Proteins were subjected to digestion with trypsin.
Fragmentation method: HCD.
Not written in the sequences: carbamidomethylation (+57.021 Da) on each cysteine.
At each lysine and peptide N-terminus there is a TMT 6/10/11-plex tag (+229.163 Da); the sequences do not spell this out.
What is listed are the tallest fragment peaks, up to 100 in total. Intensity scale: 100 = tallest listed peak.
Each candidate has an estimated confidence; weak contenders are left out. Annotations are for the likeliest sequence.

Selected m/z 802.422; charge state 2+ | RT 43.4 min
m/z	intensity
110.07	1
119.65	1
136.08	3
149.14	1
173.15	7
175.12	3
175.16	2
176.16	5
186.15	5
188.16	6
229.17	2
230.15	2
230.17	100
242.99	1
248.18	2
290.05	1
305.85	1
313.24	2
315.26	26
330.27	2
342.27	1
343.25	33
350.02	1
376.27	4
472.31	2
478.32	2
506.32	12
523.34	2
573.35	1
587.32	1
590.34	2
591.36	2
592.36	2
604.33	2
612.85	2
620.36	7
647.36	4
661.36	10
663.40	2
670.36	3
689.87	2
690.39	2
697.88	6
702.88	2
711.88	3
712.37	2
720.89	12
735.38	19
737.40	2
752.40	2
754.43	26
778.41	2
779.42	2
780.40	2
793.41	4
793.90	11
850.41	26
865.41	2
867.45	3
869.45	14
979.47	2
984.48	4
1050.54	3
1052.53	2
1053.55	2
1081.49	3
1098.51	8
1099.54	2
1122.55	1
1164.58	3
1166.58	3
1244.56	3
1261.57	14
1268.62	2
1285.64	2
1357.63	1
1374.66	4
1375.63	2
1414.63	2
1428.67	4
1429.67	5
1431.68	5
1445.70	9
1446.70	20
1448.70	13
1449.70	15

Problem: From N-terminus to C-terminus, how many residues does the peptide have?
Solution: Peptide length = 9 residues.

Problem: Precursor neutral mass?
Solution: Applying (m/z − 1.00728) × 2 yields 1602.829 Da.

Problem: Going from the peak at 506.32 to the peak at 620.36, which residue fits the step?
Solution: The spacing comes out at 114.04. That corresponds to asparagine (N), residue mass 114.04.

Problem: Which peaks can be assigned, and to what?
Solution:
m/z 754.43: y4
m/z 869.45: y5
m/z 984.48: y6
m/z 1098.51: y7
m/z 1261.57: y8
m/z 343.25: b1
m/z 506.32: b2
m/z 620.36: b3
m/z 735.38: b4
m/z 850.41: b5
m/z 604.33: b6^2+
m/z 661.36: b7^2+
m/z 711.88: b8^2+
m/z 737.40: y4-NH3
m/z 1081.49: y7-NH3
m/z 1244.56: y8-NH3
m/z 702.88: b8-H2O^2+
m/z 315.26: a1
m/z 478.32: a2
m/z 592.36: a3
m/z 793.41: parent-H2O^2+
m/z 793.90: parent-NH3^2+
m/z 472.31: int(KN)
m/z 573.35: int(KNT)
m/z 136.08: immonium Y
m/z 230.17: whole tag

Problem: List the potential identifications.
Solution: IYNDDKNTY
Confidence: secure, 99%

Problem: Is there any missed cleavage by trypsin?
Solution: After K6; 1 in total.

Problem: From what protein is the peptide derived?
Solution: Splicing factor 3B subunit 1 (SF3B1, O75533, Homo sapiens), residues 1287 to 1295 (not unique: other genes encoding it, 1).

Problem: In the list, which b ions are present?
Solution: b1, b2, b3, b4, b5, b6, b7 and b8.